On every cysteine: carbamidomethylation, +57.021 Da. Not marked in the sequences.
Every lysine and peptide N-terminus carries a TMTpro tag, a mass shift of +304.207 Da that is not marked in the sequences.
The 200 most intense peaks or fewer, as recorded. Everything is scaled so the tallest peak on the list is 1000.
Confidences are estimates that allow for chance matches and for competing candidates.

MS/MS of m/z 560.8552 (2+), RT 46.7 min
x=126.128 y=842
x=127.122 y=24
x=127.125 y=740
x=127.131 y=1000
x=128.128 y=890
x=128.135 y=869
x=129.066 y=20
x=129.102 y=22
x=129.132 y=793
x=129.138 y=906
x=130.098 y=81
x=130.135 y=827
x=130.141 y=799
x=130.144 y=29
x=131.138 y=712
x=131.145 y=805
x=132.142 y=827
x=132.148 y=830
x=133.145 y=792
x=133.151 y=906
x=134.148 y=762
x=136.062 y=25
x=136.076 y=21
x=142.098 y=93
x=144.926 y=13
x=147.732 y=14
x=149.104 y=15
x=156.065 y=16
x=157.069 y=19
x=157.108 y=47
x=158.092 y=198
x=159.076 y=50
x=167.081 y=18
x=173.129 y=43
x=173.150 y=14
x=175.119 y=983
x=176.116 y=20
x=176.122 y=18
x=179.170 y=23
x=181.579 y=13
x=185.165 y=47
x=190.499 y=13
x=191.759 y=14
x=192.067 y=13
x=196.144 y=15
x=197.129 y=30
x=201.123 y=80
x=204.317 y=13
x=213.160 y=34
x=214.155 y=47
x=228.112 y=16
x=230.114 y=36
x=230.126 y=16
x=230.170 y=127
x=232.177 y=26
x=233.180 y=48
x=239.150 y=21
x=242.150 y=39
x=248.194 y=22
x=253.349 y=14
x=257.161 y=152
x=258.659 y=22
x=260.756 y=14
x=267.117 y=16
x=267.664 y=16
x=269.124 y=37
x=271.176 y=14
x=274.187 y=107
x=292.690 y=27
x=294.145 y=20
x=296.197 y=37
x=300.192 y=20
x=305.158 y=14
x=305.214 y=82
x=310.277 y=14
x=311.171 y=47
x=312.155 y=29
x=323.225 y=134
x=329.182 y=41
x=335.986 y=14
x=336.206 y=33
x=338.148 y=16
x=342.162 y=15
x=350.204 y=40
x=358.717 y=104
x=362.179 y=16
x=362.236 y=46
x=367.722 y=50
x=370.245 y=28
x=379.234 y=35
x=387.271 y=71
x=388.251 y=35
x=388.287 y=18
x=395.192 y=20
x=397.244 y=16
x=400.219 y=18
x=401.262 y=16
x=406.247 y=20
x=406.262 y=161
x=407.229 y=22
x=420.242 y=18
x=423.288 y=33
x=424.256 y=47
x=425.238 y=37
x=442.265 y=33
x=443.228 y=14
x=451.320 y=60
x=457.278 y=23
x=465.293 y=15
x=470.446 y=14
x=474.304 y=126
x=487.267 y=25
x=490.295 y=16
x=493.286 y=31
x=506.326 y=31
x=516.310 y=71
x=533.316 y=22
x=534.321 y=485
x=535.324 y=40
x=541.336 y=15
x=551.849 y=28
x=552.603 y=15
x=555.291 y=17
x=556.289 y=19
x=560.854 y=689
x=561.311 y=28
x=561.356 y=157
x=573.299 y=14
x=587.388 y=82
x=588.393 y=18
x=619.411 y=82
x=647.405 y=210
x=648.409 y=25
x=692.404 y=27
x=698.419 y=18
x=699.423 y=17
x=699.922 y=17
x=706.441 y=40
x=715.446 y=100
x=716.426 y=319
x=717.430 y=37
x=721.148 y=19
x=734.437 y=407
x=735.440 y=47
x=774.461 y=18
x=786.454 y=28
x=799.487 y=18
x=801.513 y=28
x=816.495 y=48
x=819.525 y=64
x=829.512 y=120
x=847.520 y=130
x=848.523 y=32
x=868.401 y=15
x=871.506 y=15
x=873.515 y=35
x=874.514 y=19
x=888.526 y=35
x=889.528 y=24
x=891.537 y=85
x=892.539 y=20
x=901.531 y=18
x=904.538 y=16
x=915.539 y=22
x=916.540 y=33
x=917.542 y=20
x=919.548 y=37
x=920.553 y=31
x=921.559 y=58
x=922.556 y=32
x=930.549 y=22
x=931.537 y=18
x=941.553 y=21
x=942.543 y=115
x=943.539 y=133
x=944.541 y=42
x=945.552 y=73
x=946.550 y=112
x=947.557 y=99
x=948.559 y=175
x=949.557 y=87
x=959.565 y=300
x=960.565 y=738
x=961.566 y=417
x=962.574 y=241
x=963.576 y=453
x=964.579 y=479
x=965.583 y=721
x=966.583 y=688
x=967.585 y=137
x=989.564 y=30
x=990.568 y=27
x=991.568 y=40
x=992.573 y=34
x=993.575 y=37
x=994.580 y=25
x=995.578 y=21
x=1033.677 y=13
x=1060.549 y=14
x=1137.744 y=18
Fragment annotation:
126.128 → reporter ion
127.122 → reporter ion
127.125 → reporter ion
127.131 → reporter ion
128.128 → reporter ion
128.135 → reporter ion
129.132 → reporter ion
129.138 → reporter ion
130.135 → reporter ion
130.141 → reporter ion
130.144 → reporter ion
131.138 → reporter ion
131.145 → reporter ion
132.142 → reporter ion
132.148 → reporter ion
133.145 → reporter ion
133.151 → reporter ion
134.148 → reporter ion
157.108 → y1-H2O
158.092 → y1-NH3
175.119 → y1
176.122 → y1 13C
257.161 → y2-NH3
274.187 → y2
300.192 → int(SLV)
305.214 → tag ion
311.171 → int(QIS-H2O)
329.182 → int(QIS)
370.245 → y3-NH3
387.271 → y3
406.262 → b1
442.265 → int(QISL)
457.278 → y4-NH3
474.304 → y4
506.326 → a2
516.310 → b2-H2O
534.321 → b2
535.324 → b2 13C
551.849 → parent-H2O 2+
560.854 → parent 2+
561.356 → parent 2+ 13C
587.388 → y5
588.393 → y5 13C
619.411 → a3
647.405 → b3
648.409 → b3 13C
698.419 → y6-NH3
706.441 → a4
715.446 → y6
716.426 → b4-H2O
717.430 → b4-H2O 13C
734.437 → b4
735.440 → b4 13C
819.525 → a5
829.512 → b5-H2O
847.520 → b5
848.523 → b5 13C
Leading candidate: TQISLVR [almost certain]
Modifications: only the fixed ones | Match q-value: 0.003 | Source protein: DNA-directed RNA polymerase II subunit RPB2 (Polr2b, Q8CFI7) | Organism: Mus musculus | Observed mass: 1119.696 Da

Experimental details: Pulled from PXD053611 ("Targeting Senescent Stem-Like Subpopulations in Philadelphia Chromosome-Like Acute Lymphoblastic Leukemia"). In terms of species, the sample is from Mus musculus. Recorded for this sample: run type: fraction series; material: leukemia cells from xenograft; health: CRLF2-rearranged Ph-like B-cell acute lymphoblastic leukemia; treatment: ruxolitinib in vivo; extract: TiO2 phosphopeptide enrichment; mixed channels: ruxolitinib 0, 3, 7, 28, 56 days in two xenograft models; fraction: 11. Proteolysis was carried out with trypsin. The measurements used Q Exactive HF as the mass spectrometer and HCD for fragmentation.